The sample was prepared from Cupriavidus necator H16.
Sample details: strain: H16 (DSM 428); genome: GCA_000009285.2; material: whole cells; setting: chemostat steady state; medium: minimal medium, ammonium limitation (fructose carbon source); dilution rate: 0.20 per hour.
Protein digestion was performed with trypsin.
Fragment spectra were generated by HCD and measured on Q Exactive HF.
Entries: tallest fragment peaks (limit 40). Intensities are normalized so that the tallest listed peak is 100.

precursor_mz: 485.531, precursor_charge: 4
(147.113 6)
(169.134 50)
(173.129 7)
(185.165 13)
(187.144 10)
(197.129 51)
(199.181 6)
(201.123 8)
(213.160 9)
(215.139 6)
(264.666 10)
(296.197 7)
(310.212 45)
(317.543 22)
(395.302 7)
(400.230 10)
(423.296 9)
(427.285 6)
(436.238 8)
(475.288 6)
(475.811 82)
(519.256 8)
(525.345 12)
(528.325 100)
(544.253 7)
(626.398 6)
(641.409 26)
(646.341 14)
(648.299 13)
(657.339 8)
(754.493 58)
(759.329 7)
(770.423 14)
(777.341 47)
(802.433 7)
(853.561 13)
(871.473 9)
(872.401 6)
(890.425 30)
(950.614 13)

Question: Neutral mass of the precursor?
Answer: By the relation M = (m/z − 1.00728) × 4, M is 1938.095 Da.

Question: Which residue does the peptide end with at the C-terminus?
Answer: It is lysine (K).

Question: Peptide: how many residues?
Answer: The peptide is 17 residues long.

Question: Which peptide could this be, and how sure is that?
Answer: AGKFDEEIVPVLIPQRK
Certainty: high
Competing matches: none

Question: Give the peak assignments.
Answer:
- 147.113: y1
- 169.134: internal VP-28
- 185.165: internal IV-28
- 197.129: internal VP
- 213.160: internal IV
- 264.666: y4^2
- 296.197: internal VPV
- 310.212: internal IVP
- 317.543: y8^3
- 423.296: internal PVLI
- 427.285: y7^2
- 475.811: y8^2
- 519.256: b5
- 525.345: y9^2
- 528.325: y4
- 641.409: y5
- 648.299: b6
- 754.493: y6
- 759.329: b7-18
- 777.341: b7
- 853.561: y7
- 890.425: b8
- 950.614: y8

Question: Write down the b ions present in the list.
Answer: b5, b6, b7 and b8.

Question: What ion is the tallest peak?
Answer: Peak at m/z 528.325, assigned y4: the last 4 residues (PQRK), charge 1+.

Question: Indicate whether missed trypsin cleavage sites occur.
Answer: 2, on the C-terminal side of K3 and R16.